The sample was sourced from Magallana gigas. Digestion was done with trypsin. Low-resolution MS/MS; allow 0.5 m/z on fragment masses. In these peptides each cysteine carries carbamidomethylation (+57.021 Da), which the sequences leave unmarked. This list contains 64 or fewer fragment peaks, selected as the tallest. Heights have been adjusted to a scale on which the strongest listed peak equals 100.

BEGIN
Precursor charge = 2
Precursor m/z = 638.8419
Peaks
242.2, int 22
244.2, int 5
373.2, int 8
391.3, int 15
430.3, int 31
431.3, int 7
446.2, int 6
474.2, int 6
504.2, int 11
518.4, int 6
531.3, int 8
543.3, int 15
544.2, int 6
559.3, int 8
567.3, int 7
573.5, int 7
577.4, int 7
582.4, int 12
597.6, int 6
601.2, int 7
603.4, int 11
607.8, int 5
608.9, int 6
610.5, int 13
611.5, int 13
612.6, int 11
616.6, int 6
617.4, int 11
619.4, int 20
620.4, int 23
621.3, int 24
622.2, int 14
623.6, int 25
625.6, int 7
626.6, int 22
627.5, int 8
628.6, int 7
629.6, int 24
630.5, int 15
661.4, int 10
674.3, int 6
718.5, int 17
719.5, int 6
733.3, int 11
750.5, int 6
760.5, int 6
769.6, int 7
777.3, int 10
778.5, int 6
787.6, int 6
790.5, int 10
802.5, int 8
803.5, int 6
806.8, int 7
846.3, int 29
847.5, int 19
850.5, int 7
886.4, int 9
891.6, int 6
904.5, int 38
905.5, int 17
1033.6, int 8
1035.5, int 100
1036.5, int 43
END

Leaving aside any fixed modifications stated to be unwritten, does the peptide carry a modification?
None.

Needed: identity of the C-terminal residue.
Lysine, i.e. K.

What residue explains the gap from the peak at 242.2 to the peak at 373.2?
That is a gap of 131.0, so it matches methionine (M) (residue mass 131.0).

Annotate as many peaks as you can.
ion	m/z
y8	1035.5
y8 iso1	1036.5
y7	904.5
b2	242.2
y5	619.4
y6	718.5
y7 iso1	905.5
y3	391.3
y9(2+)	582.4
y4	504.2
b7	886.4
b3	373.2
b8	1033.6
b4	559.3
a4	531.3
y8(2+)	518.4
y6 iso1	719.5
y2	244.2

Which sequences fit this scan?
IQMWVDIFPK 99%

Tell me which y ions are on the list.
y2, y3, y4, y5, y6, y7, y8 and y9.